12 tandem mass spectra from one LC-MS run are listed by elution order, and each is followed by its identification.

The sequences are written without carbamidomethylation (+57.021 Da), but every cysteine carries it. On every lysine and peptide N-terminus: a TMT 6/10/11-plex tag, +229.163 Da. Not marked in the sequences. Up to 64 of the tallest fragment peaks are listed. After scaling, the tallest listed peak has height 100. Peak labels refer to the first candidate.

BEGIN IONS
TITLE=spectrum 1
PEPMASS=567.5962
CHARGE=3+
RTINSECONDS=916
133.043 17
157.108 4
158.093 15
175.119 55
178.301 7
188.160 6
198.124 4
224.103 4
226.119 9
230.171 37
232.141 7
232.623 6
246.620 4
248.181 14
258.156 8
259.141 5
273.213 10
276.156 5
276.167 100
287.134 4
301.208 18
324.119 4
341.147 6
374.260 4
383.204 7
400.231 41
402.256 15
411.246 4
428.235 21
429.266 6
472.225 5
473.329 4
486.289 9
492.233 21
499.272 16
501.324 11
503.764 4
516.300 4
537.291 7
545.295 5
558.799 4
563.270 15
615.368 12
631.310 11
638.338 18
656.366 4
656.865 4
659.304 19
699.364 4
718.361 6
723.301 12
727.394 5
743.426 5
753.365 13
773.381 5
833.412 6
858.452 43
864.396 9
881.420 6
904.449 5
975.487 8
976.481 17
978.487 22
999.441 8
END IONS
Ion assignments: 175.119 = y1+ | 400.231 = y3+ | 230.171 = whole tag | 492.233 = b2+ | 428.235 = b2-CH4SO+ | 659.304 = b4-CH4SO+ | 638.338 = y5+ | 133.043 = imm C(cam) | 499.272 = b3-CH4SO+ | 563.270 = b3+ | 158.093 = y1-NH3+ | 753.365 = y6+ | 723.301 = b4+ | 864.396 = y7-NH3+ | 999.441 = b7-CH4SO+ | 383.204 = y3-NH3+ | 537.291 = y4+ | 881.420 = y7+ | 341.147 = PQD internal | 157.108 = y1-H2O+
Suggested sequence: M(ox)DACPQDTHPQR
Confidence: confident
Not ruled out: -
Modified residues: oxidation on M1; Theoretical neutral mass: 1699.7609 Da; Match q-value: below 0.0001; Precursor neutral mass: 1699.767 Da; Stretches of unproven order: M1-D2, P10-Q11
Probably co-isolated: ATVNQDTR [z=2] - 276.167 = y2+ | 402.256 = b2+ | 501.324 = b3+ | 615.368 = b4+ | 743.426 = b5+ | 833.412 = y7+ | 858.452 = b6+

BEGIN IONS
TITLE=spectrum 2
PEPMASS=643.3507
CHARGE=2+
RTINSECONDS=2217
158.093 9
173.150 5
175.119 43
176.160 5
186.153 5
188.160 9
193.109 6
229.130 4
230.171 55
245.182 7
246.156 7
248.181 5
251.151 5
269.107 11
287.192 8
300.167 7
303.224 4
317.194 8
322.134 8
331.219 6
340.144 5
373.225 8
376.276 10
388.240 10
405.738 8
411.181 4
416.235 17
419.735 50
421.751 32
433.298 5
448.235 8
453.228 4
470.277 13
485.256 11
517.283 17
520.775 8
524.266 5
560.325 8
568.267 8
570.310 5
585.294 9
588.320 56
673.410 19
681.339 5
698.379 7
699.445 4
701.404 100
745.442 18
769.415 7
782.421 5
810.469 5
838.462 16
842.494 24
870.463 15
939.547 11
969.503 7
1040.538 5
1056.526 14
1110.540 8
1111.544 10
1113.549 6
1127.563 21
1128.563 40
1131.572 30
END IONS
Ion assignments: 701.404 = b5+ | 588.320 = b4+ | 230.171 = whole tag | 419.735 = b6++ | 175.119 = y1+ | 673.410 = a5+ | 517.283 = b3+ | 416.235 = b2+ | 838.462 = b6+ | 870.463 = y8+ | 485.256 = b7++ | 269.107 = HM internal | 388.240 = a2+ | 158.093 = y1-NH3+ | 585.294 = y5+ | 560.325 = a4+ | 568.267 = y5-NH3+ | 448.235 = y4+ | 520.775 = b8++ | 317.194 = y3+ | 287.192 = b1+ | 969.503 = b7+ | 769.415 = y7+ | 300.167 = y3-NH3+ | 698.379 = y6+ | 246.156 = y2+ | 1040.538 = b8+ | 570.310 = b4-H2O+ | 251.151 = LH internal | 340.144 = HMA internal | 810.469 = a6+ | 453.228 = ALHM internal | 411.181 = HMAA internal | 229.130 = y2-NH3+
Suggested sequence: GETALHMAAR
Confidence: confident
Not ruled out: -
Modified residues: only the fixed ones; Theoretical neutral mass: 1284.6811 Da; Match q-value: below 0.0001; Precursor neutral mass: 1284.687 Da; Stretches of unproven order: none

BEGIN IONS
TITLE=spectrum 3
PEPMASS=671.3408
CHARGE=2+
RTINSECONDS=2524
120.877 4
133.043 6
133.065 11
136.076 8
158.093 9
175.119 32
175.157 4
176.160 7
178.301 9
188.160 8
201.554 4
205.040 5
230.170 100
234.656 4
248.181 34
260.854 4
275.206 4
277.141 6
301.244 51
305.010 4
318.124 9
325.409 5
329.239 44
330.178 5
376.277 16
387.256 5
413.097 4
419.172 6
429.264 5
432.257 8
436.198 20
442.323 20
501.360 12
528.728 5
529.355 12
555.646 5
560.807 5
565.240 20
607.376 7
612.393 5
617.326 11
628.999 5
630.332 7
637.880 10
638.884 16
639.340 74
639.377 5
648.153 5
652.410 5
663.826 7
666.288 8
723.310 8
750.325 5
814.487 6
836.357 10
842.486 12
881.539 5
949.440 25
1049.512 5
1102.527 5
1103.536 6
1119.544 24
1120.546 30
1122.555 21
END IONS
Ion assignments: 230.170 = whole tag | 639.340 = precursor-CH4SO++ | 301.244 = a1+ | 329.239 = b1+ | 175.119 = y1+ | 949.440 = y8-CH4SO+ | 442.323 = b2+ | 436.198 = y3+ | 565.240 = y4+ | 842.486 = b6-CH4SO+ | 501.360 = a3+ | 529.355 = b3+ | 836.357 = y7-CH4SO+ | 158.093 = y1-NH3+ | 318.124 = y2-NH3+ | 666.288 = y5+ | 133.043 = imm C(cam) | 419.172 = y3-NH3+ | 612.393 = b4-CH4SO+
Suggested sequence: VLSM(ox)TETCR
Confidence: confident
Not ruled out: -
Modified residues: oxidation on M4; Theoretical neutral mass: 1340.6631 Da; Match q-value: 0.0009; Precursor neutral mass: 1340.667 Da; Stretches of unproven order: T7-C8

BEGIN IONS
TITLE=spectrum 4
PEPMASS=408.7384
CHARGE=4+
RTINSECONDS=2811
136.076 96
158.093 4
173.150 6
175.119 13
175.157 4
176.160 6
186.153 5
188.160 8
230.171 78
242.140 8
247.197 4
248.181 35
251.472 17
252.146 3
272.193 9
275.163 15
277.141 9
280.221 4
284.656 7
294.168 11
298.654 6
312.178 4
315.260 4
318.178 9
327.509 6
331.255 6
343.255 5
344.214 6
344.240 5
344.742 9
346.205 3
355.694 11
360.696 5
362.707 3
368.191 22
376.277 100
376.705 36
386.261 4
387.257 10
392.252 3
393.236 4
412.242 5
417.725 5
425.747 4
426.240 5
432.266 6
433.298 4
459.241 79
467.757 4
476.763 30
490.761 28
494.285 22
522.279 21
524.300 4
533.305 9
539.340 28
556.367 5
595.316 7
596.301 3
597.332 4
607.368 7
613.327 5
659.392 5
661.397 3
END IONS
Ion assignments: 376.277 = y1+ | 136.076 = imm Y | 459.241 = b3+ | 230.171 = whole tag | 376.705 = b5++ | 539.340 = y2+ | 490.761 = b7++ | 368.191 = b5-NH3++ | 522.279 = HRVE internal | 251.472 = b5+++ | 294.168 = HR internal | 327.509 = b7+++ | 298.654 = b4++ | 344.214 = b2+ | 417.725 = b6-NH3++ | 426.240 = b6++ | 393.236 = HRV internal | 596.301 = b4+
Suggested sequence: GGDHRVELYK
Confidence: confident
Not ruled out: -
Modified residues: only the fixed ones; Theoretical neutral mass: 1630.9197 Da; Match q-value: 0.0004; Precursor neutral mass: 1630.924 Da; Stretches of unproven order: G1-G2

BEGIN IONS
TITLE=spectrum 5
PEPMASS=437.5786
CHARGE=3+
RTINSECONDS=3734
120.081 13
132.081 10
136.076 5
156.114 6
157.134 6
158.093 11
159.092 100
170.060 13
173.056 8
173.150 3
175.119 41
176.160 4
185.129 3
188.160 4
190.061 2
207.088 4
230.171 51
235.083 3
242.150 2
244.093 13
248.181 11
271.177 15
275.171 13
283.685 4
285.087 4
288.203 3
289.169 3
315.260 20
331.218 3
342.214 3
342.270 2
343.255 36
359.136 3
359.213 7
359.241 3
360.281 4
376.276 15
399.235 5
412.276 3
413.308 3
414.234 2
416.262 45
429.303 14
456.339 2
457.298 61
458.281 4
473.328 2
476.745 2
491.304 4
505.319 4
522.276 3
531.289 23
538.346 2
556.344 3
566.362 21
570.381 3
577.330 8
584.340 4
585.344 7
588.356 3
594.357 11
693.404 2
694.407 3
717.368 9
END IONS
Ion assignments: 159.092 = imm W | 457.298 = b2+ | 230.171 = whole tag | 416.262 = y4+ | 175.119 = y1+ | 343.255 = b1+ | 531.289 = y5+ | 566.362 = a3+ | 315.260 = a1+ | 271.177 = y2-NH3+ | 429.303 = a2+ | 244.093 = DGA internal | 594.357 = b3+ | 158.093 = y1-NH3+ | 717.368 = y6+ | 173.056 = DG internal | 577.330 = b3-NH3+ | 157.134 = AI-CO internal | 399.235 = y4-NH3+ | 359.136 = WDG internal | 288.203 = y2+ | 289.169 = b3-NH3++ | 359.241 = y3+ | 342.214 = y3-NH3+ | 185.129 = AI internal | 242.150 = GAI internal | 476.745 = b6++
Suggested sequence: INHWDGAIR
Confidence: confident
Not ruled out: -
Modified residues: only the fixed ones; Theoretical neutral mass: 1309.7094 Da; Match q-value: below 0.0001; Precursor neutral mass: 1309.714 Da; Stretches of unproven order: none

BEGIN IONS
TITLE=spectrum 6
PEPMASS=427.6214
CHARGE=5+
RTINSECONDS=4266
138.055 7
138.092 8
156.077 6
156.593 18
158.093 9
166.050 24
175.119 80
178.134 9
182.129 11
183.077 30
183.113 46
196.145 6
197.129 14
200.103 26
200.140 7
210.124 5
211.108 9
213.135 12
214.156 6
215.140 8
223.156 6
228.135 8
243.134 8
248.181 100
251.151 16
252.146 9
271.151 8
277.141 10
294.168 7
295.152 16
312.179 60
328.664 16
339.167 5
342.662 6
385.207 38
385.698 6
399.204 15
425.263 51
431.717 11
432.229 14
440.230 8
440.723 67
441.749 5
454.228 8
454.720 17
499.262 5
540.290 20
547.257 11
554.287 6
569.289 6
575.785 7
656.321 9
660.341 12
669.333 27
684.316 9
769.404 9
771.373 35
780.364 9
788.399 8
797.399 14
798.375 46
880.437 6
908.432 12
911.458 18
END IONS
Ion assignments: 175.119 = y1+ | 312.179 = y2+ | 425.263 = y3+ | 798.375 = y6+ | 669.333 = y5+ | 540.290 = y4+ | 911.458 = y7+ | 156.593 = y2++ | 295.152 = y2-NH3+ | 213.135 = y3++ | 908.432 = y15-H2O++ | 660.341 = b10-NH3++ | 780.364 = y6-H2O+ | 158.093 = y1-NH3+ | 294.168 = y2-H2O+
Suggested sequence: AQVQLDSDHLEEDIHR
Confidence: probable
Not ruled out: -
Modified residues: only the fixed ones; Theoretical neutral mass: 2133.0653 Da; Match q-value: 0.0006; Precursor neutral mass: 2133.071 Da; Stretches of unproven order: A1-H9

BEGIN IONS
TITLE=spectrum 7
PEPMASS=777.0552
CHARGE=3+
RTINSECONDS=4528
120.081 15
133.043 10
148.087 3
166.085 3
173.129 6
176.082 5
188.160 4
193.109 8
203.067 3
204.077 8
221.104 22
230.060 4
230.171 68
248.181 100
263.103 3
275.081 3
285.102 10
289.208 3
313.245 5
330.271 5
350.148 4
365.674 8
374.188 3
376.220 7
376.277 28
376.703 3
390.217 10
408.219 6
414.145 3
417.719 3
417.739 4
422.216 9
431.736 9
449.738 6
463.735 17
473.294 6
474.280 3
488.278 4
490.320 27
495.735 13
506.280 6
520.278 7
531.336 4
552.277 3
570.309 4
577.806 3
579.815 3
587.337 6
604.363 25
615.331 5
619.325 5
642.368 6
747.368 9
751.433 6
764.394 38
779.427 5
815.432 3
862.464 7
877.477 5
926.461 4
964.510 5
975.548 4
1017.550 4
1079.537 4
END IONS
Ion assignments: 230.171 = whole tag | 764.394 = y4+ | 376.277 = y1+ | 490.320 = y2+ | 604.363 = y3+ | 120.081 = imm F | 495.735 = b6++ | 133.043 = imm C(cam) | 422.216 = b5++ | 747.368 = y4-NH3+ | 365.674 = b4++ | 587.337 = y3-NH3+ | 473.294 = y2-NH3+ | 779.427 = b5-CH4SO+ | 877.477 = y5+ | 964.510 = y6+ | 926.461 = b6-CH4SO+ | 1079.537 = y7+ | 552.277 = b7++ | 374.188 = y4-NH3++
Suggested sequence: M(ox)HESLM(ox)LFDSICNNK
Confidence: confident
Not ruled out: -
Modified residues: oxidation on M1 and oxidation on M6; Theoretical neutral mass: 2328.1318 Da; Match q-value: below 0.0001; Precursor neutral mass: 2328.144 Da; Stretches of unproven order: M1-S4

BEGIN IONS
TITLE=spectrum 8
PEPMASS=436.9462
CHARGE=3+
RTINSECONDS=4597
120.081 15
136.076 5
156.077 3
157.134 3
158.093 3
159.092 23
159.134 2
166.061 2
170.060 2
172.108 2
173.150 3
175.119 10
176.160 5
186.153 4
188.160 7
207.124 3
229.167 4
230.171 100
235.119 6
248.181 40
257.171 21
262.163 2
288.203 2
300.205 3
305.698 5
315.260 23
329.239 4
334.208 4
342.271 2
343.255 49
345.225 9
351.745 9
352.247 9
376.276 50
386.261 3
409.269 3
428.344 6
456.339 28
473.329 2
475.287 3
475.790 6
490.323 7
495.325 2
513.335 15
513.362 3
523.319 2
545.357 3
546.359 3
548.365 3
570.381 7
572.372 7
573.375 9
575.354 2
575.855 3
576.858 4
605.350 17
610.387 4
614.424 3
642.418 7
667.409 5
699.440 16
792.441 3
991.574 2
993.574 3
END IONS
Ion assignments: 230.171 = whole tag | 376.276 = y1+ | 343.255 = b1+ | 456.339 = b2+ | 159.092 = imm W | 315.260 = a1+ | 257.171 = y2++ | 699.440 = b4+ | 513.335 = y2+ | 642.418 = b3+ | 235.119 = PH internal | 428.344 = a2+ | 667.409 = y4+ | 305.698 = y3++ | 334.208 = y4++ | 610.387 = y3+ | 207.124 = PH-CO internal | 614.424 = a3+ | 495.325 = y2-H2O+
Suggested sequence: LIWGPHK
Confidence: confident
Not ruled out: -
Modified residues: only the fixed ones; Theoretical neutral mass: 1307.8120 Da; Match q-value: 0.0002; Precursor neutral mass: 1307.817 Da; Stretches of unproven order: none

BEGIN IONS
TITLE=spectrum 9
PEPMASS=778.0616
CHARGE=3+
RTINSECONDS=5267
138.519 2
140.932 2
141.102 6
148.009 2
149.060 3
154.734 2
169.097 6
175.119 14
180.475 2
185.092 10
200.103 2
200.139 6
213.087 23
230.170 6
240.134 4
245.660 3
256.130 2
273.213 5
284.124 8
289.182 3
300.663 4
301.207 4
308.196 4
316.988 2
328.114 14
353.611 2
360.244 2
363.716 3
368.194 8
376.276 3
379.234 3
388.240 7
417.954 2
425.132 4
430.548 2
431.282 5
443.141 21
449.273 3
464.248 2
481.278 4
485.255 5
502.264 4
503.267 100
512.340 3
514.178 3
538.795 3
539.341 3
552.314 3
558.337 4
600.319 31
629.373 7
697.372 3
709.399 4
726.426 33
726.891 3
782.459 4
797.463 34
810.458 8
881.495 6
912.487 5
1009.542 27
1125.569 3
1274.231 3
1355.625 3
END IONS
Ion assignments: 503.267 = b3+ | 797.463 = y8+ | 726.426 = y7+ | 600.319 = b4+ | 1009.542 = y10+ | 213.087 = DP internal | 443.141 = PDDD internal | 175.119 = y1+ | 328.114 = PDD internal | 185.092 = DP-CO internal | 810.458 = b6+ | 368.194 = PAAQ internal | 284.124 = APD internal | 388.240 = b2+ | 629.373 = y6+ | 881.495 = b7+ | 141.102 = AP-CO internal | 230.170 = whole tag | 169.097 = AP internal | 485.255 = b3-H2O+ | 912.487 = y9+ | 273.213 = a1+ | 709.399 = y7-NH3+ | 240.134 = APA internal | 308.196 = PPL internal | 481.278 = PAAQL internal | 782.459 = a6+ | 558.337 = y5+ | 301.207 = b1+ | 379.234 = PPLA internal | 552.314 = PAAQLA internal | 697.372 = b5+ | 363.716 = y7++ | 200.103 = AQ internal | 360.244 = a2+
Suggested sequence: ASDPPLAPDDDPDAPAAQLAR
Confidence: confident
Not ruled out: -
Modified residues: only the fixed ones; Theoretical neutral mass: 2331.1546 Da; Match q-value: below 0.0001; Precursor neutral mass: 2331.163 Da; Stretches of unproven order: P8-D11, A17-A20

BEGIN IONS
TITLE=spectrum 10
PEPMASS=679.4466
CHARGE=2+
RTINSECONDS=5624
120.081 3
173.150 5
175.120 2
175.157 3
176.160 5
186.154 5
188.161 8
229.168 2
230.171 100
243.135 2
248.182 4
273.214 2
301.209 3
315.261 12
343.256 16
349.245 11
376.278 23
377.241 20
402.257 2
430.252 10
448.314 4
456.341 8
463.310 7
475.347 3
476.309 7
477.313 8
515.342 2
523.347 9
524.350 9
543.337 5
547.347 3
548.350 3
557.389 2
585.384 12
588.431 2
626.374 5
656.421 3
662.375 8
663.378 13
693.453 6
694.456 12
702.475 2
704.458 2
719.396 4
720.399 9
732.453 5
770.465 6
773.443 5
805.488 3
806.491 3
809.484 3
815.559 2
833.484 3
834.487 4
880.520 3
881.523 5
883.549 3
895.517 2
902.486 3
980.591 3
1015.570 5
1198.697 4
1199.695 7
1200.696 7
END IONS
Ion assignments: 230.171 = whole tag | 376.278 = y1+ | 430.252 = b2+ | 770.465 = b5+ | 543.337 = b3+ | 656.421 = b4+ | 475.347 = y2+ | 883.549 = b6+ | 301.209 = b1+ | 702.475 = y4+ | 273.214 = a1+ | 815.559 = y5+ | 402.257 = a2+ | 515.342 = a3+ | 588.431 = y3+
Suggested sequence: AEILNLVK
Confidence: probable
Not ruled out: -
Modified residues: only the fixed ones; Theoretical neutral mass: 1356.8746 Da; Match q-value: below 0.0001; Precursor neutral mass: 1356.879 Da; Stretches of unproven order: none
Probably co-isolated: FVADGIFK [z=2] - 476.309 = b2+ | 523.347 = y2+ | 547.347 = b3+ | 662.375 = b4+ | 693.453 = y4+ | 719.396 = b5+

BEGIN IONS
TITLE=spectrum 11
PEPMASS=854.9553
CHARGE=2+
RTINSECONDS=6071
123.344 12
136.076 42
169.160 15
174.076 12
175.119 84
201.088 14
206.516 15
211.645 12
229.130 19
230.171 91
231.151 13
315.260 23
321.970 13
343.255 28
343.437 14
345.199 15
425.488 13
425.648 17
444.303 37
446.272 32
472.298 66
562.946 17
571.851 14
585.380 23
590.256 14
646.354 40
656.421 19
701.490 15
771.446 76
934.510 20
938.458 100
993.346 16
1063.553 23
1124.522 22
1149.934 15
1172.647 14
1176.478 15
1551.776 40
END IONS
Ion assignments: 938.458 = y8+ | 230.171 = whole tag | 175.119 = y1+ | 771.446 = b5+ | 472.298 = b2+ | 136.076 = imm Y | 646.354 = y6+ | 444.303 = a2+ | 446.272 = y4+ | 343.255 = b1+ | 585.380 = b3+ | 1063.553 = b7+ | 315.260 = a1+ | 1124.522 = y10+ | 934.510 = b6+ | 656.421 = b4+ | 229.130 = y2-NH3+ | 201.088 = EA internal
Suggested sequence: LELADYEAESLAR
Confidence: confident
Not ruled out: -
Modified residues: only the fixed ones; Theoretical neutral mass: 1707.8882 Da; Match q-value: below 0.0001; Precursor neutral mass: 1707.896 Da; Stretches of unproven order: A8-E9, S10-A12

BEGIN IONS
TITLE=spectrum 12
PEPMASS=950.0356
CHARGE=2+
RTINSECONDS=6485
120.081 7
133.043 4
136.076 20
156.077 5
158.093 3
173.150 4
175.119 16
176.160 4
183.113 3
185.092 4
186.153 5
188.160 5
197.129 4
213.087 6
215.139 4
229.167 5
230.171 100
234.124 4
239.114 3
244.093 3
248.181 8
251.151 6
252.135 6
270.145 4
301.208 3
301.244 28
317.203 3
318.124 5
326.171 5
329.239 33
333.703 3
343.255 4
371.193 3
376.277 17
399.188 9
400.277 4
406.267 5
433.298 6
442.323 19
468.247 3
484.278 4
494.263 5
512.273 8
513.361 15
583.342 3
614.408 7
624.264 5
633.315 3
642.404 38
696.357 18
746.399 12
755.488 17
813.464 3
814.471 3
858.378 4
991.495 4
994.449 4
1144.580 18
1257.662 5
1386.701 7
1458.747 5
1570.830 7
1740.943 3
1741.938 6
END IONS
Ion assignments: 230.171 = whole tag | 642.404 = b4+ | 329.239 = b1+ | 301.244 = a1+ | 442.323 = b2+ | 1144.580 = y10+ | 755.488 = b5+ | 175.119 = y1+ | 513.361 = b3+ | 746.399 = y6+ | 399.188 = PATE internal | 512.273 = PATEL internal | 614.408 = a4+ | 1386.701 = y12+ | 1570.830 = y14+ | 252.135 = PAT-H2O internal | 1257.662 = y11+ | 318.124 = y2-NH3+ | 270.145 = PAT internal | 133.043 = imm C(cam) | 158.093 = y1-NH3+ | 633.315 = y5+
Suggested sequence: VLAELPATELVQACR
Confidence: confident
Not ruled out: -
Modified residues: only the fixed ones; Theoretical neutral mass: 1898.0498 Da; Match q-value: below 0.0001; Precursor neutral mass: 1898.057 Da; Stretches of unproven order: P6-E9, V11-C14

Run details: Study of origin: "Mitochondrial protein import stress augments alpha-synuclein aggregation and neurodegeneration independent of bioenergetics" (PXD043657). The sample originates from Mus musculus. Conditions of this sample: material: spinal cord, Triton X-100 insoluble fraction; extract: 0.5% Triton X-100 insoluble fraction. The digesting enzyme was trypsin. Spectrometer: Orbitrap Fusion Lumos.